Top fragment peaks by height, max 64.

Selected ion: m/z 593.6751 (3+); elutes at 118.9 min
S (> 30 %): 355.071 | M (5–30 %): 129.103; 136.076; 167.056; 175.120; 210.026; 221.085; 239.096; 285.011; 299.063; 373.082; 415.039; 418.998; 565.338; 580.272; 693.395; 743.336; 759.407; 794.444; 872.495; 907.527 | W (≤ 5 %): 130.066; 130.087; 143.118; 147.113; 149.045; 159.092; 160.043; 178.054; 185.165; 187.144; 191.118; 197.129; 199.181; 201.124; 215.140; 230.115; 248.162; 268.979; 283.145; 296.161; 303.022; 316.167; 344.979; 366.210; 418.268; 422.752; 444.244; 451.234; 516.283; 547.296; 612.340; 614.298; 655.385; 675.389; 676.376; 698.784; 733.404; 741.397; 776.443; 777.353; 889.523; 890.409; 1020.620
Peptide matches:
  LDKSPAFILTQFGLTK (prob. 99%)
Chemical formula: C84H135N19O23
Matched intensity: 31%
Measured neutral mass: 1778.003 Da
Stretches of unproven order: L1-S4, P5-A6, G13-L14
Peak annotations: 794.444 -> y7 | 759.407 -> b7 | 907.527 -> y8 | 565.338 -> y5 | 872.495 -> b8 | 129.103 -> y1-H2O | 693.395 -> y6 | 418.268 -> y4 | 248.162 -> y2 | 612.340 -> b6 | 147.113 -> y1 | 889.523 -> y8-H2O | 741.397 -> b7-H2O | 201.124 -> a2 | 676.376 -> y6-NH3 | 130.087 -> y1-NH3 | 1020.620 -> y9 | 444.244 -> b4 | 316.167 -> int(PAF) | 776.443 -> y7-H2O | 675.389 -> y6-H2O

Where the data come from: For digestion, trypsin was used. Acquisition instrument: Q Exactive.